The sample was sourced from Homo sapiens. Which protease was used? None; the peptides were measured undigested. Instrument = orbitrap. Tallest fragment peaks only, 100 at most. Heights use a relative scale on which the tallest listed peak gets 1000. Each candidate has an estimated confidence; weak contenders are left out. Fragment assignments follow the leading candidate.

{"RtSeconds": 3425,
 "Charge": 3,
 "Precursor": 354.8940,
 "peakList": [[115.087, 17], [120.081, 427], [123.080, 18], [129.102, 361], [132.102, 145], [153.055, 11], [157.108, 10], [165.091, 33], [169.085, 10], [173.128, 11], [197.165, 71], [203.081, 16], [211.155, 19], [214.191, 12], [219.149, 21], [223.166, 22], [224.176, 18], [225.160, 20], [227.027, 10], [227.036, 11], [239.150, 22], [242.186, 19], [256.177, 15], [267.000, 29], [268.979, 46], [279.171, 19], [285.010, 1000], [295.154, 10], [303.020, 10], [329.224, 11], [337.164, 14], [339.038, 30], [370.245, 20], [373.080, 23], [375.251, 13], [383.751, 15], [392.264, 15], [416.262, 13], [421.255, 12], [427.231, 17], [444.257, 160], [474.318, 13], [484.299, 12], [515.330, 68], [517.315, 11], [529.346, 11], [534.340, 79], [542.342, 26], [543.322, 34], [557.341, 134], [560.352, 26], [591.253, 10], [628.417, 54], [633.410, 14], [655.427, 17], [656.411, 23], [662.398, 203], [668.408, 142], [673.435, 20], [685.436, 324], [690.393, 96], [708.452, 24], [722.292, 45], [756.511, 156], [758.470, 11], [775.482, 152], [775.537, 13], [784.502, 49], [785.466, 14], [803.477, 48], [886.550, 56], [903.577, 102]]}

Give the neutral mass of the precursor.
Subtract 1.00728 from the m/z and multiply the result by 3: 1061.660 Da.

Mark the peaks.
{"120.08": "F immonium", "132.10": "y1", "214.19": "a2", "224.18": "b2-H2O", "225.16": "b2-NH3", "242.19": "b2", "279.17": "y2", "383.75": "b7-H2O²⁺", "444.26": "int. STVR", "517.32": "y4-NH3", "534.34": "y4", "633.41": "y5", "668.41": "b6-NH3", "685.44": "b6", "756.51": "a7", "784.50": "b7", "803.48": "y7-H2O"}

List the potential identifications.
KLSTVRVFL
Estimated confidence: 99%

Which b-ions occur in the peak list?
b2, b6 and b7.

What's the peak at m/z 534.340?
m/z 534.340 = y4; the last 4 residues (RVFL), charge 1+.

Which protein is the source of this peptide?
LLGL scribble cell polarity complex component 2 (LLGL2, Q6P1M3), residues 462 to 470.